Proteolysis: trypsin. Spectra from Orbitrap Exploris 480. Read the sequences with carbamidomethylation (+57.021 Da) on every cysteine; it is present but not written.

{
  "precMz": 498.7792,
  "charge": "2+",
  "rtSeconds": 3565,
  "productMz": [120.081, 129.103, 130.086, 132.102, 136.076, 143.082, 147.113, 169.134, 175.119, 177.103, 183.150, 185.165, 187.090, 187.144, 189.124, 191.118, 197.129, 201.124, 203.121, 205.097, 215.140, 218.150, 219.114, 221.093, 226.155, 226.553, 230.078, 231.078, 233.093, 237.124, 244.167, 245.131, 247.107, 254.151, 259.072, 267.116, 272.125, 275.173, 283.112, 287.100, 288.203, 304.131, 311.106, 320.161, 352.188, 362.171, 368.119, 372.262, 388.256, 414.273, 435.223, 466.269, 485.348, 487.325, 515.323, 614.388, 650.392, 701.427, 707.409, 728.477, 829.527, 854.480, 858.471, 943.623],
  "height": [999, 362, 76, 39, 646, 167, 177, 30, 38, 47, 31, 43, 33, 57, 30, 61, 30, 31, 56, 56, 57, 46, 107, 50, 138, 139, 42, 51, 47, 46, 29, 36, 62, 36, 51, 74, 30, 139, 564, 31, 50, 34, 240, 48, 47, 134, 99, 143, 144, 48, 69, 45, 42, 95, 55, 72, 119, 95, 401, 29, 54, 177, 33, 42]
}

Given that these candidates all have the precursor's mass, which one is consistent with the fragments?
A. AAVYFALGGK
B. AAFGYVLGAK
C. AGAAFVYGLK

AAFGYVLGAK, option B.

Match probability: 99%
Assigned peaks: imm F = 120.081, y1-H2O+ = 129.103, y1-NH3+ = 130.086, imm Y = 136.076, b2+ = 143.082, y1+ = 147.113, internal FG-CO = 177.103, internal AF-CO = 191.118, y2-NH3+ = 201.124, internal FG = 205.097, y2+ = 218.150, internal AF = 219.114, internal GY = 221.093, y5++ = 244.167, y3+ = 275.173, internal GYV = 320.161, y4+ = 388.256, y5+ = 487.325, y6+ = 650.392, y7+ = 707.409, y8+ = 854.480